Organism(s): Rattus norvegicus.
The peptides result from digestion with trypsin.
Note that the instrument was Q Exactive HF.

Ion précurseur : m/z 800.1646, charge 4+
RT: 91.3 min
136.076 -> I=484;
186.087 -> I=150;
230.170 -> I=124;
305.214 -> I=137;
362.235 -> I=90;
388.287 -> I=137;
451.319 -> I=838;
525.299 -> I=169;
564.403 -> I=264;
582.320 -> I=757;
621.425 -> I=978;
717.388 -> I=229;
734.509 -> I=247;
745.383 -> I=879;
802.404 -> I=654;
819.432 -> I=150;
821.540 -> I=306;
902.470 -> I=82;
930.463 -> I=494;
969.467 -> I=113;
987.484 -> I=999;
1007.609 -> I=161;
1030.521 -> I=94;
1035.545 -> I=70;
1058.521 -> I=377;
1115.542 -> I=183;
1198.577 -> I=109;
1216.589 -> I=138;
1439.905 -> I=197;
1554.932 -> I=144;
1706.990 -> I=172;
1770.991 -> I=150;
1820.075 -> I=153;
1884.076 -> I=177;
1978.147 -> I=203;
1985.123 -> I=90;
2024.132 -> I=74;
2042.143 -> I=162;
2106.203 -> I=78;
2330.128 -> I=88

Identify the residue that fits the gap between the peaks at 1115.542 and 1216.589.
The distance between the peaks is 101.047, which fits the residue mass of threonine (T), 101.048.

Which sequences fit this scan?
- (tmtpro)-GYGYGQGAGTLS(ph)M(ox)DK(tmtpro)GESLGIK(tmtpro) (prob. 0.98)

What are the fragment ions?
immonium Y at 136.076 | internal GQ at 186.087 | intact tag at 305.214 | b1 at 362.235 | y1 at 451.319 | b2 at 525.299 | y2 at 564.403 | b3 at 582.320 | y3 at 621.425 | a4 at 717.388 | y4 at 734.509 | b4 at 745.383 | b5 at 802.404 | y5 at 821.540 | a6 at 902.470 | b6 at 930.463 | b7-H2O at 969.467 | b7 at 987.484 | y7 at 1007.609 | a8 at 1030.521 | b8 at 1058.521 | b9 at 1115.542 | b10-H2O at 1198.577 | b10 at 1216.589 | y8 at 1439.905 | y9 at 1554.932 | y11-H3PO4 at 1770.991 | y12-H3PO4 at 1884.076 | y13-H3PO4 at 1985.123 | y14-H3PO4 at 2042.143